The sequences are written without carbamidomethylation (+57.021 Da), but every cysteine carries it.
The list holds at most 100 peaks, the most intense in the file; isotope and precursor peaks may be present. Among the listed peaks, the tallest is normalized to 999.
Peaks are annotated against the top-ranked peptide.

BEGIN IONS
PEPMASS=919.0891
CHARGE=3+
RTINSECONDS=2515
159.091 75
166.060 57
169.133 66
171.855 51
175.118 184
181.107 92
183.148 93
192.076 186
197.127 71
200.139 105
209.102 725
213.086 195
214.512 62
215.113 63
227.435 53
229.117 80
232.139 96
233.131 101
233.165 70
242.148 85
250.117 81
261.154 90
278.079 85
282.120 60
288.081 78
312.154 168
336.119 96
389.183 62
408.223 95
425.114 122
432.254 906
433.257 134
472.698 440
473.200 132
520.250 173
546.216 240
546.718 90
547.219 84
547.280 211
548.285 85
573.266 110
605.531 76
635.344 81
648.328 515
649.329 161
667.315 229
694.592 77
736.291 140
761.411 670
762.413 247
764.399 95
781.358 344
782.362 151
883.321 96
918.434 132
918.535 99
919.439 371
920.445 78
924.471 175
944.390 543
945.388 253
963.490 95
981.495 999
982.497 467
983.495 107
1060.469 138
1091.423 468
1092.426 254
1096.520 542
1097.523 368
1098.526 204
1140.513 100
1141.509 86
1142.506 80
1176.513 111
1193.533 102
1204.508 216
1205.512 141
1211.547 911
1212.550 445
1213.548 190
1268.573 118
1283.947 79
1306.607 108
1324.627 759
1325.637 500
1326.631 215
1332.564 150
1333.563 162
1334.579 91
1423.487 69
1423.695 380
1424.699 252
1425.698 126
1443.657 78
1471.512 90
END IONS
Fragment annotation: 175.118 = y1; 181.107 = a2; 209.102 = b2; 213.086 = internal-PD; 215.113 = y2-NH3; 229.117 = internal-LD; 232.139 = y2; 242.148 = internal-LQ; 278.079 = internal-NM[Dioxidation]; 288.081 = internal-DDG; 312.154 = internal-PDV; 336.119 = internal-DGY; 389.183 = internal-M[Oxidation]LQ; 425.114 = internal-NM[Dioxidation]M[Oxidation]; 432.254 = y4; 433.257 = y4 isotope; 472.698 = b8++; 473.200 = b8++ isotope; 520.250 = b5; 546.216 = b9++; 546.718 = b9++ isotope; 547.219 = b9++ 2nd isotope; 547.280 = y5; 548.285 = y5 isotope; 573.266 = internal-PDVFN; 648.328 = y6; 649.329 = y6 isotope; 667.315 = b6; 736.291 = internal-PDVFNM[Dioxidation]; 761.411 = y7; 762.413 = y7 isotope; 781.358 = b7; 782.362 = b7 isotope; 924.471 = y8; 944.390 = b8; 945.388 = b8 isotope; 963.490 = y9-H2O; 981.495 = y9; 982.497 = y9 isotope; 983.495 = y9 2nd isotope; 1091.423 = b9; 1092.426 = b9 isotope; 1096.520 = y10; 1097.523 = y10 isotope; 1098.526 = y10 2nd isotope; 1140.513 = b10-CH4SO; 1141.509 = b10-CH4SO isotope; 1142.506 = b10-CH4SO 2nd isotope; 1176.513 = a10; 1193.533 = y11-H2O; 1204.508 = b10; 1205.512 = b10 isotope; 1211.547 = y11; 1212.550 = y11 isotope; 1213.548 = y11 2nd isotope; 1268.573 = b11-CH4SO; 1324.627 = y12; 1325.637 = y12 isotope; 1326.631 = y12 2nd isotope; 1332.564 = b11; 1333.563 = b11 isotope; 1423.695 = y13; 1424.699 = y13 isotope; 1425.698 = y13 2nd isotope
Proposed peptide: AHPDVFNM[Dioxidation]M[Oxidation]LQVLDDGYLTDSLGR [probable]
Modified residues: dioxidation on M8 and oxidation on M9
Monoisotopic mass: 2754.2629 Da
Precursor mass error: -6.3 ppm
Protein match: ATPase AAA-2 domain protein (Fjoh_2583, A5FGR7)
Location: 652-675
Organism: Flavobacterium johnsoniae
Precursor neutral mass: 2754.245 Da
Residues whose order the peaks leave open: A1-H2, P3-V5, S21-L22

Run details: The sample was taken from Flavobacterium johnsoniae UW101. Digestion was done with trypsin. Analysis was carried out on Orbitrap Fusion Lumos.